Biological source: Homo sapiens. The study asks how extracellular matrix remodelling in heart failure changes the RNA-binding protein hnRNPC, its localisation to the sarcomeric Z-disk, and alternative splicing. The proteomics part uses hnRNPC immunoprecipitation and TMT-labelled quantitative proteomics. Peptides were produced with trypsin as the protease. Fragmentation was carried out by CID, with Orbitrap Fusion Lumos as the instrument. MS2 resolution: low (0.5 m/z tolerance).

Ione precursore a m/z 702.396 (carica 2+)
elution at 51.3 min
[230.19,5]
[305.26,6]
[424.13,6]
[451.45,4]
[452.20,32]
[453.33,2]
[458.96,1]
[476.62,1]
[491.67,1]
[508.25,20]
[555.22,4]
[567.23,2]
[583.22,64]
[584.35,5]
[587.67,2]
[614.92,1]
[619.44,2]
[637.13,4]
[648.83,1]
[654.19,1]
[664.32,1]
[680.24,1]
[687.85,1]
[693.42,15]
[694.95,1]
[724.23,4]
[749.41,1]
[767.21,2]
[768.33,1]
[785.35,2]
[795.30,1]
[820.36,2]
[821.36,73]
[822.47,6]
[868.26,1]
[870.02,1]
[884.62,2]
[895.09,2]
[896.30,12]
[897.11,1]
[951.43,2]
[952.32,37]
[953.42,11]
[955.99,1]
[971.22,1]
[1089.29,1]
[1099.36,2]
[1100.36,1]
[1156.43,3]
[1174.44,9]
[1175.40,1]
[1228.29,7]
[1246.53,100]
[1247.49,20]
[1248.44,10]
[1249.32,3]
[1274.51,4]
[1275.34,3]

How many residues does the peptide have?
Its length is 7 residues.

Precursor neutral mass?
Mass (neutral) 1402.777 Da, computed as (m/z − 1.00728) × 2.

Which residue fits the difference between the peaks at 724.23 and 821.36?
Difference 97.13, in line with proline (P) (residue mass 97.05).

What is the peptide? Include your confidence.
[TMTpro]-FMPSEGK[TMTpro]
Estimated confidence: 0.99
Close rivals: none close

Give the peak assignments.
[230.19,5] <none>
[305.26,6] <none>
[424.13,6] <a1>
[451.45,4] <none>
[452.20,32] <b1>
[453.33,2] <b1 isotope>
[458.96,1] <none>
[476.62,1] <none>
[491.67,1] <none>
[508.25,20] <y2>
[555.22,4] <a2>
[567.23,2] <none>
[583.22,64] <b2>
[584.35,5] <b2 isotope>
[587.67,2] <none>
[614.92,1] <none>
[619.44,2] <none>
[637.13,4] <none>
[648.83,1] <none>
[654.19,1] <none>
[664.32,1] <none>
[680.24,1] <none>
[687.85,1] <none>
[693.42,15] <precursor-H2O 2+>
[694.95,1] <none>
[724.23,4] <y4>
[749.41,1] <none>
[767.21,2] <none>
[768.33,1] <none>
[785.35,2] <none>
[795.30,1] <none>
[820.36,2] <none>
[821.36,73] <y5>
[822.47,6] <y5 isotope>
[868.26,1] <none>
[870.02,1] <none>
[884.62,2] <none>
[895.09,2] <none>
[896.30,12] <b5>
[897.11,1] <b5 isotope>
[951.43,2] <none>
[952.32,37] <y6>
[953.42,11] <b6>
[955.99,1] <none>
[971.22,1] <none>
[1089.29,1] <none>
[1099.36,2] <none>
[1100.36,1] <none>
[1156.43,3] <none>
[1174.44,9] <none>
[1175.40,1] <none>
[1228.29,7] <none>
[1246.53,100] <none>
[1247.49,20] <none>
[1248.44,10] <none>
[1249.32,3] <none>
[1274.51,4] <none>
[1275.34,3] <none>

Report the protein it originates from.
Alpha-actinin-2 (ACTN2, P35609), residues 360 to 366; the same sequence is also encoded elsewhere (other genes: 2).

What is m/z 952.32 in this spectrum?
The signal at m/z 952.32 is annotated y6: the last 6 residues (MPSEGK), charge 1+.